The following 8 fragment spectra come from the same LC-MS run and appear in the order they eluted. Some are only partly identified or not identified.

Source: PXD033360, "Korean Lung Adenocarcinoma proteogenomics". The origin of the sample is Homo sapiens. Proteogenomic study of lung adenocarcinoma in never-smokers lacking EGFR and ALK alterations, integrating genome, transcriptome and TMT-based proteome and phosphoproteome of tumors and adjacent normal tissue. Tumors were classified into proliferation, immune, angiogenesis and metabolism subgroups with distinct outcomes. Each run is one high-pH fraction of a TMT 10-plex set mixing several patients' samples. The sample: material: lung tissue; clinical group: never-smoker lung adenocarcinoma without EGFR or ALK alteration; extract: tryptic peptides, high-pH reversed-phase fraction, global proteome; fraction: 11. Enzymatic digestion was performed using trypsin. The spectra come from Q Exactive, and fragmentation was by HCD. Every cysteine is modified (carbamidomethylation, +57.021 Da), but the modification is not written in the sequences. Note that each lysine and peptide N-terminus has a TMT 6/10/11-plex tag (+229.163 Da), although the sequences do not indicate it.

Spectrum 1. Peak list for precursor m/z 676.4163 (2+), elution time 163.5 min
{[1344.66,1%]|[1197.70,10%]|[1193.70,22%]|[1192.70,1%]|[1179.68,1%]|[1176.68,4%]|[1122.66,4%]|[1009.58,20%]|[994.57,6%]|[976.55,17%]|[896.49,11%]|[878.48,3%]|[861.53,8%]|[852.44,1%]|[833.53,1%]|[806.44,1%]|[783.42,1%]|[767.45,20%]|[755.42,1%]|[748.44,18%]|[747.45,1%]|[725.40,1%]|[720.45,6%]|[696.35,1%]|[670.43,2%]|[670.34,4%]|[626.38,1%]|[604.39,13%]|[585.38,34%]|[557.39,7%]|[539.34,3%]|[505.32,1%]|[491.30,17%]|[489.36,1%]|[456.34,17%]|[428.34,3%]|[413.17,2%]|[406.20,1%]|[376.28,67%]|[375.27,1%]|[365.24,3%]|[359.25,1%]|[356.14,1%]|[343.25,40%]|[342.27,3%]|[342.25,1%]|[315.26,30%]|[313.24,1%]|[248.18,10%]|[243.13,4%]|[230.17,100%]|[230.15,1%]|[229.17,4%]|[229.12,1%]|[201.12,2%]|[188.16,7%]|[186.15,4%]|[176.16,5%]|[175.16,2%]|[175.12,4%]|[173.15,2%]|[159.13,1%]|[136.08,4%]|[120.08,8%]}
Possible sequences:
#1 ILEYLDK - 99%
Marked peaks: 376.28 y1 | 491.30 y2 | 604.39 y3 | 767.45 y4 | 896.49 y5 | 1009.58 y6 | 343.25 b1 | 456.34 b2 | 585.38 b3 | 748.44 b4 | 861.53 b5 | 976.55 b6 | 359.25 y1-17 | 878.48 y5-18 | 315.26 a1 | 428.34 a2 | 557.39 a3 | 720.45 a4 | 833.53 a5 | 201.12 int. LD-28 | 229.12 int. LD | 243.13 int. LE | 406.20 int. LEY | 136.08 immonium Y | 230.17 whole tag

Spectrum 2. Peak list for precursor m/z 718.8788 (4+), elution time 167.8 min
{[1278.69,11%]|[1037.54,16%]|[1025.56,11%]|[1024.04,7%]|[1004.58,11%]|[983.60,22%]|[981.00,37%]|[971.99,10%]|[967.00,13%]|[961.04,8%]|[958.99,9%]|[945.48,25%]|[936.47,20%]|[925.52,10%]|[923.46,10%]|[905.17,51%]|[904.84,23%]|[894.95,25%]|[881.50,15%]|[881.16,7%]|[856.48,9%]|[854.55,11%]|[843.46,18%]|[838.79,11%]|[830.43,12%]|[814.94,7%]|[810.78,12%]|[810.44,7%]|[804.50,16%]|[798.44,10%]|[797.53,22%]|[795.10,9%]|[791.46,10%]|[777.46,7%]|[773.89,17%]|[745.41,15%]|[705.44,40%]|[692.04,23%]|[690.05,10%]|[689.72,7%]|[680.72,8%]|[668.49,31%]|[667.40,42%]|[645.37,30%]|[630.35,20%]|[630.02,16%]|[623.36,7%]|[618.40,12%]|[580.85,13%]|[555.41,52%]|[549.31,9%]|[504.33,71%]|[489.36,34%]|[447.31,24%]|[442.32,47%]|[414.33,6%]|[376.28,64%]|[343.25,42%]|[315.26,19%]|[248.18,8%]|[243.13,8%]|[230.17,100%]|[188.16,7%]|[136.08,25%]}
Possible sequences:
#1 FQEGQEEERLALETALMYGAK picked at isotope +1 - 99%
Marked peaks: 376.28 y1 | 447.31 y2 | 504.33 y3 | 667.40 y4 | 798.44 y5 | 773.89 b11^2+ | 830.43 b12^2+ | 894.95 b13^2+ | 945.48 b14^2+ | 981.00 b15^2+ | 1037.54 b16^2+ | 936.47 b14-18^2+ | 971.99 b15-18^2+ | 136.08 immonium Y | 230.17 whole tag

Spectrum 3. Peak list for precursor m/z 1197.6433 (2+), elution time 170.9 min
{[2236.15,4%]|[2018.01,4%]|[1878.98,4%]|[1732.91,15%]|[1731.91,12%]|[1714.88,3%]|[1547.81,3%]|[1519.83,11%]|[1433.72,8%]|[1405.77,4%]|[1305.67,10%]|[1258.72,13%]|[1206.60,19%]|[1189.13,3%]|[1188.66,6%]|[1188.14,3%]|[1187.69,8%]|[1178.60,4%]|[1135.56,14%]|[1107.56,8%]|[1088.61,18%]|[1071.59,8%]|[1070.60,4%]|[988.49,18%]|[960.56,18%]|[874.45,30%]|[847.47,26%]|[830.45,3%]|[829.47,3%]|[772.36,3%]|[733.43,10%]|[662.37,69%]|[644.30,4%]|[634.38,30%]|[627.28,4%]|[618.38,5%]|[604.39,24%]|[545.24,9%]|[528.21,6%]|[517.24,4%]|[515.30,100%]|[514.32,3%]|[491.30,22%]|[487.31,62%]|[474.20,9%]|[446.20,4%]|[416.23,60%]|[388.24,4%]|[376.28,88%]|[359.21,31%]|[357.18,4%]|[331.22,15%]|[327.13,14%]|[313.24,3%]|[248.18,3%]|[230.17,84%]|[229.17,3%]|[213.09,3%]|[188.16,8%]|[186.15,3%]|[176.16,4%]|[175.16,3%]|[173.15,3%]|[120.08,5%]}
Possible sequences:
#1 EGVFPDNFAVQINELDK picked at isotope +1 - 99%
Marked peaks: 376.28 y1 | 491.30 y2 | 604.39 y3 | 733.43 y4 | 847.47 y5 | 960.56 y6 | 1088.61 y7 | 1187.69 y8 | 1258.72 y9 | 1519.83 y11 | 1731.91 y13 | 1878.98 y14 | 359.21 b1 | 416.23 b2 | 515.30 b3 | 662.37 b4 | 874.45 b6 | 988.49 b7 | 1135.56 b8 | 1206.60 b9 | 1305.67 b10 | 1433.72 b11 | 2018.01 b16 | 829.47 y5-18 | 830.45 y5-17 | 1070.60 y7-18 | 1071.59 y7-17 | 1714.88 y13-17 | 331.22 a1 | 388.24 a2 | 487.31 a3 | 634.38 a4 | 1107.56 a8 | 1178.60 a9 | 1188.14 parent-18^2+ | 213.09 int. PD | 327.13 int. PDN | 357.18 int. INE | 474.20 int. FPDN | 545.24 int. PDNFA | 644.30 int. PDNFAV | 120.08 immonium F | 230.17 whole tag | 1732.91 y13 isotope

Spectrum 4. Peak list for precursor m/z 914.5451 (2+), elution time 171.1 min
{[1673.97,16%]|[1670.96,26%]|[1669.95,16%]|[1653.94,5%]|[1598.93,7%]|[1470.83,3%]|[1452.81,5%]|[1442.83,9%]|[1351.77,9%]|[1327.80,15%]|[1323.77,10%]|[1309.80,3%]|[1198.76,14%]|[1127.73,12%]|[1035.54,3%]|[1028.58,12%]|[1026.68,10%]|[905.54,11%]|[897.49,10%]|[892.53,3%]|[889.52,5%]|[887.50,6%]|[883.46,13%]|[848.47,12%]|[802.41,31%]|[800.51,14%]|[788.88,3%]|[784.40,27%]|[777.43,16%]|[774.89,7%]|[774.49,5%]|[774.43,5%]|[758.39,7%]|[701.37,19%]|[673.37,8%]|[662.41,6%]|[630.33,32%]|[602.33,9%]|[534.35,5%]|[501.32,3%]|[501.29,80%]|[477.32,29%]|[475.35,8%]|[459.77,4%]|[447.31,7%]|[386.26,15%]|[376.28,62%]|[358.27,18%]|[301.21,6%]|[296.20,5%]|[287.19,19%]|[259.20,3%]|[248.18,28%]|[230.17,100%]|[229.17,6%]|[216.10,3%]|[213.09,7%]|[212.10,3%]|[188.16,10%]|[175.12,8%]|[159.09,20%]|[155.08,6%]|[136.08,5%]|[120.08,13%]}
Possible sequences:
#1 GVDEATIID[-18.0106]ILTK - 85%
Marked peaks: 376.28 y1 | 477.32 y2 | 800.51 y5 | 1026.68 y7 | 1127.73 y8 | 1198.76 y9 | 1327.80 y10 | 1442.83 y11 | 287.19 b1 | 386.26 b2 | 501.29 b3 | 630.33 b4 | 701.37 b5 | 802.41 b6 | 1028.58 b8 | 1351.77 b11 | 1452.81 b12 | 1309.80 y10-18 | 784.40 b6-18 | 897.49 b7-18 | 259.20 a1 | 358.27 a2 | 602.33 a4 | 673.37 a5 | 774.43 a6 | 1323.77 a11 | 905.54 parent-18^2+ | 230.17 whole tag

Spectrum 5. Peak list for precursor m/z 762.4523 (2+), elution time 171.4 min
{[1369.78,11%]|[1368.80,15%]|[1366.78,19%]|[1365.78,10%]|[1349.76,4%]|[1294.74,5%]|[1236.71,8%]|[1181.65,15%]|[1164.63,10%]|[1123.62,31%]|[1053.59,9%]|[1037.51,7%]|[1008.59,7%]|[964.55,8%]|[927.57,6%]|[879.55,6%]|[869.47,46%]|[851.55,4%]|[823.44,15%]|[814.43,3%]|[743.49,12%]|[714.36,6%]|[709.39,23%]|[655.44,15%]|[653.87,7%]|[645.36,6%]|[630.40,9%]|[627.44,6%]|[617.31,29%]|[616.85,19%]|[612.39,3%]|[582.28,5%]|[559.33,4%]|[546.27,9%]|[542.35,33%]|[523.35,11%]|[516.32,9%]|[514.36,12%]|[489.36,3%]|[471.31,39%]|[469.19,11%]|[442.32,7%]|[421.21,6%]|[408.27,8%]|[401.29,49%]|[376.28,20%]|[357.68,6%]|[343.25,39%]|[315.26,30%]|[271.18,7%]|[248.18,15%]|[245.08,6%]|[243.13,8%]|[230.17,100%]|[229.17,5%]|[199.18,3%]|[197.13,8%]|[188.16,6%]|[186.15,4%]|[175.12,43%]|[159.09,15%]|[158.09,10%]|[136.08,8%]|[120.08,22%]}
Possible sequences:
#1 IQAIE[-18.0106]LEDLLR - 85%
Marked peaks: 175.12 y1 | 401.29 y3 | 516.32 y4 | 645.36 y5 | 869.47 y7 | 1053.59 y9 | 1181.65 y10 | 343.25 b1 | 471.31 b2 | 542.35 b3 | 655.44 b4 | 879.55 b6 | 1008.59 b7 | 1123.62 b8 | 1236.71 b9 | 158.09 y1-17 | 271.18 y2-17 | 964.55 y8-18 | 1164.63 y10-17 | 315.26 a1 | 514.36 a3 | 627.44 a4 | 851.55 a6 | 243.13 int. LE | 245.08 int. ED | 469.19 int. E[-18.0106]LED | 230.17 whole tag

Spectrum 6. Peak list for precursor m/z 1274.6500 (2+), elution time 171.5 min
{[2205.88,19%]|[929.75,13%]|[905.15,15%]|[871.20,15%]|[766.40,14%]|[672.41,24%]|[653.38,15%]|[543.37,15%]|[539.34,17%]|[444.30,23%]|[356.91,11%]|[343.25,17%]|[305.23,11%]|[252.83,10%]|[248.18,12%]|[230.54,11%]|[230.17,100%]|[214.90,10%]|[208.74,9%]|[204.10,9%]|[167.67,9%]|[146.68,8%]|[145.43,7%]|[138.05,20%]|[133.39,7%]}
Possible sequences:
#1 LTVEVDCNMFQNLTNYK picked at isotope +1 - 70%
#2 LTVEVDCNMFQN[+0.9840]LTNYK - 5%
#3 LTVEVDCN[+0.9840]MFQNLTNYK - 5%
Deamidation and a 13C precursor both add about 1 Da.
Marked peaks, assuming the first: 539.34 y2 | 653.38 y3 | 343.25 b1 | 444.30 b2 | 543.37 b3 | 672.41 b4 | 230.17 whole tag

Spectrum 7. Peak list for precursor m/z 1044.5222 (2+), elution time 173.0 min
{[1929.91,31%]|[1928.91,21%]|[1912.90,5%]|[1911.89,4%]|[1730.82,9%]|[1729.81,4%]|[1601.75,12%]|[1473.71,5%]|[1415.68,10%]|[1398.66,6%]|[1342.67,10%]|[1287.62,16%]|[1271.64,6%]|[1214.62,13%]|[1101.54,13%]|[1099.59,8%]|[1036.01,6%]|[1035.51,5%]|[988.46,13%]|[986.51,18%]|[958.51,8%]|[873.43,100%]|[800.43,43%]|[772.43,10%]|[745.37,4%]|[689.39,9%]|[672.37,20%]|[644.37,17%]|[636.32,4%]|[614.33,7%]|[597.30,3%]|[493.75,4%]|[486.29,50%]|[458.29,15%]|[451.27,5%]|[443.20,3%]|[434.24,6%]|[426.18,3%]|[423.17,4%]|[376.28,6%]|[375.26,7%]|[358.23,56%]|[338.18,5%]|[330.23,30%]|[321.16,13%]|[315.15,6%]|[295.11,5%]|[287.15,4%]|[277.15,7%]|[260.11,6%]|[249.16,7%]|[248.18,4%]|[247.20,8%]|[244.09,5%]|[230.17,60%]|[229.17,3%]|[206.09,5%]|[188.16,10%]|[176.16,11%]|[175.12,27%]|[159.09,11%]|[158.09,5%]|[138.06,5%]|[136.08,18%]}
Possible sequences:
#1 QQWQWIDGAMYLYR picked at isotope +1 - 99%
Marked peaks: 175.12 y1 | 338.18 y2 | 451.27 y3 | 614.33 y4 | 745.37 y5 | 873.43 y7 | 988.46 y8 | 1101.54 y9 | 1287.62 y10 | 1415.68 y11 | 1601.75 y12 | 1729.81 y13 | 358.23 b1 | 486.29 b2 | 672.37 b3 | 800.43 b4 | 986.51 b5 | 1099.59 b6 | 1214.62 b7 | 1271.64 b8 | 1342.67 b9 | 1473.71 b10 | 158.09 y1-17 | 321.16 y2-17 | 434.24 y3-17 | 597.30 y4-17 | 1398.66 y11-17 | 330.23 a1 | 458.29 a2 | 644.37 a3 | 772.43 a4 | 958.51 a5 | 1035.51 parent-17^2+ | 244.09 int. DGA | 249.16 int. YL-28 | 260.11 int. GAM | 277.15 int. YL | 287.15 int. QW-28 | 295.11 int. MY | 315.15 int. QW | 423.17 int. GAMY | 443.20 int. QWQ | 136.08 immonium Y | 159.09 immonium W | 230.17 whole tag | 1036.01 parent-17^2+ isotope | 1730.82 y13 isotope

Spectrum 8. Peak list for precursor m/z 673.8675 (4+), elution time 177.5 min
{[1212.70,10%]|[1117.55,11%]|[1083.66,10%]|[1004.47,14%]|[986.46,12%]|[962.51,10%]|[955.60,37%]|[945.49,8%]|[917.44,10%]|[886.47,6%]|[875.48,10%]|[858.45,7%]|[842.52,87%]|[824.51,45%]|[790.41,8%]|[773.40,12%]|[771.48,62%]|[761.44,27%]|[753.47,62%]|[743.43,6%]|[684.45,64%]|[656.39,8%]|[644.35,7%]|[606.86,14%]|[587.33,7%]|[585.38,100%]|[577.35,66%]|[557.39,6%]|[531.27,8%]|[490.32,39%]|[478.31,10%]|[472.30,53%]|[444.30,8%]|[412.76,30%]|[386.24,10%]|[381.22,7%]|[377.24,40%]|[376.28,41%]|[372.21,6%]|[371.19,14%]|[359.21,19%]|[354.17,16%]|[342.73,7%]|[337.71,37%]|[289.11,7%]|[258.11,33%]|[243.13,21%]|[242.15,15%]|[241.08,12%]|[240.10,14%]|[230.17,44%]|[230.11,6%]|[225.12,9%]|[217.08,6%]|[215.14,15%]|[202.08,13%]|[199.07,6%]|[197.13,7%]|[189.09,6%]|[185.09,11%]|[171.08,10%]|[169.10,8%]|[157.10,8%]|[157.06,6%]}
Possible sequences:
#1 ELLVSALQELESSTSNSPSNK picked at isotope +1 - 99%
Marked peaks: 376.28 y1 | 490.32 y2 | 577.35 y3 | 337.71 y4^2+ | 761.44 y5 | 381.22 y5^2+ | 875.48 y6 | 962.51 y7 | 359.21 b1 | 472.30 b2 | 585.38 b3 | 684.45 b4 | 771.48 b5 | 842.52 b6 | 955.60 b7 | 1083.66 b8 | 1212.70 b9 | 656.39 y4-18 | 743.43 y5-18 | 372.21 y5-18^2+ | 858.45 y6-17 | 945.49 y7-17 | 753.47 b5-18 | 824.51 b6-18 | 444.30 a2 | 557.39 a3 | 157.10 int. SP-28 | 171.08 int. ST-18 | 185.09 int. SP | 189.09 int. ST | 199.07 int. ES-18 | 202.08 int. SN | 215.14 int. EL-28 | 217.08 int. ES | 225.12 int. EL-18 | 230.11 int. QE-28 | 240.10 int. QE-18 | 242.15 int. LQ | 243.13 int. EL | 258.11 int. QE | 289.11 int. SNS | 371.19 int. LQE | 230.17 whole tag